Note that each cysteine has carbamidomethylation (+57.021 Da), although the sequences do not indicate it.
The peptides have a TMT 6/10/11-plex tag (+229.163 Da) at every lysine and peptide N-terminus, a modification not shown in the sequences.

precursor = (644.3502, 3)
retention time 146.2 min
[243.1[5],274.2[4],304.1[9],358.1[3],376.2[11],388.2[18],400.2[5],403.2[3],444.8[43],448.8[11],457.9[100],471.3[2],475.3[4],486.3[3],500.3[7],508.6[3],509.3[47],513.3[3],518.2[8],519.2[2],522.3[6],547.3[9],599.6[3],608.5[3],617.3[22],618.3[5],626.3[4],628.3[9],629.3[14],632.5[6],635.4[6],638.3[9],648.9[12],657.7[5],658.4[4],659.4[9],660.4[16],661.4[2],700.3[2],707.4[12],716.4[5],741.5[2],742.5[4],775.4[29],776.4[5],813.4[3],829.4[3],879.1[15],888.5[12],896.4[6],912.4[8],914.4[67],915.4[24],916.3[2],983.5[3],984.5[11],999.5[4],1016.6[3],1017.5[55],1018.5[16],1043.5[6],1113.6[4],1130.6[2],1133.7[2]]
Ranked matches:
1) AVM[Oxidation]IDLEPTVVDEVR | 99%
Modified residues: oxidation on M3
Precursor error: +0.2 ppm
Matched intensity: 78%
Backbone bonds with an ion: 12 of 14
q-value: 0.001
Protein: Tubulin alpha-8 chain (TUBA8, Q9NY65)
Protein's organism: Homo sapiens
Precursor neutral mass: 1930.029 Da
Stretches of unproven order: A1-V2, P8-T9
Peaks accounted for:
y_2: 274.2
b_5^2: 388.2
b_2: 400.2
y_3: 403.2
b_6^2: 444.8
y_8-18^2: 448.8
y_8^2: 457.9
b_7^2: 509.3
y_4: 518.2
y_9^2: 522.3
b_3: 547.3
b_9^2: 608.5
y_5: 617.3
y_5 iso1: 618.3
precursor-18^3: 638.3
b_10-18^2: 648.9
b_4: 660.4
b_4 iso1: 661.4
b_11^2: 707.4
y_6: 716.4
b_5: 775.4
b_5 iso1: 776.4
b_13^2: 829.4
b_14^2: 879.1
b_6: 888.5
y_8-18: 896.4
y_8: 914.4
y_8 iso1: 915.4
b_7: 1017.5
b_7 iso1: 1018.5
y_9: 1043.5

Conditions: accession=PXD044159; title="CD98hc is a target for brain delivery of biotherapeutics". The biological material was derived from Homo sapiens. For digestion, trypsin was used. Acquired on Orbitrap Fusion with CID. Low-resolution MS/MS; allow 0.5 m/z on fragment masses.